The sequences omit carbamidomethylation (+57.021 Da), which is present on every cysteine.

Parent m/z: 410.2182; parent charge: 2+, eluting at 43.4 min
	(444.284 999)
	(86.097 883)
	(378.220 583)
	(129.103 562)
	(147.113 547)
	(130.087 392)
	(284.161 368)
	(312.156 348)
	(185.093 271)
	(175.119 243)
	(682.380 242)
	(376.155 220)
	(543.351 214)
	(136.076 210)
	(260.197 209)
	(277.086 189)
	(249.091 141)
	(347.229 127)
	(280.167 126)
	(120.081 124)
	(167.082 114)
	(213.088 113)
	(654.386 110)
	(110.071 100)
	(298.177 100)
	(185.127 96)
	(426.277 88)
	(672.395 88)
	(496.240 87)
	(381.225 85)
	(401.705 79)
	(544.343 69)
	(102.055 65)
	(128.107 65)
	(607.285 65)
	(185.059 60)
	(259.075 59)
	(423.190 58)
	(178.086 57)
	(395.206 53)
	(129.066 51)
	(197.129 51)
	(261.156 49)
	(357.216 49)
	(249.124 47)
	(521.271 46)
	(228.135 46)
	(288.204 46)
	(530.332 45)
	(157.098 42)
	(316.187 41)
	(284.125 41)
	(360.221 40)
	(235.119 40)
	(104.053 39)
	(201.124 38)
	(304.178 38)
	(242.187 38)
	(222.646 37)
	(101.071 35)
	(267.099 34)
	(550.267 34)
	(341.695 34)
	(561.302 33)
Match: M(ox)EVPSLK
Assignment confidence: 0.99
Modified residues: oxidation on M1
Monoisotopic mass: 818.4208 Da
Mass error: +1.3 ppm
Intensity explained: 76%
Cleavages seen: 6 of 6
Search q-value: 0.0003
Protein: 3DE-3beta-reductase (101735876, A0A1B2G267)
Residues: 21-27
Ion assignments:
| m/z | ion |
|---|---|
| 86.097 | imm L/I |
| 102.055 | imm E |
| 104.053 | imm M |
| 129.103 | y(1)-18 |
| 130.087 | y(1)-17 |
| 147.113 | y(1) |
| 157.098 | internal PS-28 |
| 167.082 | internal PS-18 |
| 185.093 | internal PS |
| 197.129 | internal VP |
| 201.124 | internal SL |
| 213.088 | b(2)-64 |
| 222.646 | y(4)^2 |
| 242.187 | y(2)-18 |
| 249.091 | a(2) |
| 259.075 | b(2)-18 |
| 260.197 | y(2) |
| 277.086 | b(2) |
| 280.167 | internal PSL-18 |
| 284.161 | internal VPS |
| 298.177 | internal PSL |
| 312.156 | b(3)-64 |
| 347.229 | y(3) |
| 376.155 | b(3) |
| 378.220 | parent-64^2 |
| 401.705 | parent-17^2 |
| 426.277 | y(4)-18 |
| 444.284 | y(4) |
| 496.240 | b(5)-64 |
| 543.351 | y(5) |
| 654.386 | y(6)-18 |
| 672.395 | y(6) |

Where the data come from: In terms of species, the sample is from Bombyx mori. Sample details: material: whole animal; time: pupa, day 3 post-pupation; stage: pupa. The proteins were cleaved with trypsin. How were the spectra acquired? On Orbitrap Exploris 480, using HCD.